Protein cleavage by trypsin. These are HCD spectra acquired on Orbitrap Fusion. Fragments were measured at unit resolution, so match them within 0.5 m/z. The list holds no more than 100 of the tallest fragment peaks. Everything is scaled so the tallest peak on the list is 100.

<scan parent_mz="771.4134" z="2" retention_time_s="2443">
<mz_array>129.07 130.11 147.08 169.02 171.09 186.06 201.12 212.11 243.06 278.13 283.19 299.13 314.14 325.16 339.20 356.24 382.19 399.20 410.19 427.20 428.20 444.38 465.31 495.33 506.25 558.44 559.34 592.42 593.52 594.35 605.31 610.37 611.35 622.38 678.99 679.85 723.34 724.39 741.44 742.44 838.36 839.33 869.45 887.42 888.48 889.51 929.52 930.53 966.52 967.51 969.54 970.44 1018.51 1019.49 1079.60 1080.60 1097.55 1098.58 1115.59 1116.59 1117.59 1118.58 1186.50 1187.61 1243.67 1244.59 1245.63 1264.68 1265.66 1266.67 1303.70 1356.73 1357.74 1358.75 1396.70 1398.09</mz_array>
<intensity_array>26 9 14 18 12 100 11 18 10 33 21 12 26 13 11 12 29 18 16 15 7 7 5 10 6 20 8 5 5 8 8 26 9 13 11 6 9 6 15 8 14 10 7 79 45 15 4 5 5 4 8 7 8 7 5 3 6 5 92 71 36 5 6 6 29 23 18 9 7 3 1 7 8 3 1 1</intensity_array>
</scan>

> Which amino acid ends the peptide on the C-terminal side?
Lysine, written K.

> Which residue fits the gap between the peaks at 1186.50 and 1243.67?
The step is 57.17; glycine (G) has residue mass 57.02 and matches it.

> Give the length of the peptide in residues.
Peptide length = 15 residues.

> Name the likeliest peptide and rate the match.
#1 GQIGAPMPGKVIDMK, 0.99

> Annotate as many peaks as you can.
mz,ion
147.08,y1
278.13,y2
605.31,y5
887.42,y8
444.38,y8++
1115.59,y10
558.44,y10++
1186.50,y11
1243.67,y12
622.38,y12++
1356.73,y13
678.99,y13++
186.06,b2
299.13,b3
356.24,b4
427.20,b5
1264.68,b13
129.07,y1-H2O
869.45,y8-H2O
1097.55,y10-H2O
169.02,b2-NH3
339.20,b4-NH3
410.19,b5-NH3
399.20,a5
888.48,y8 isotope
1116.59,y10 isotope
1244.59,y12 isotope
1265.66,b13 isotope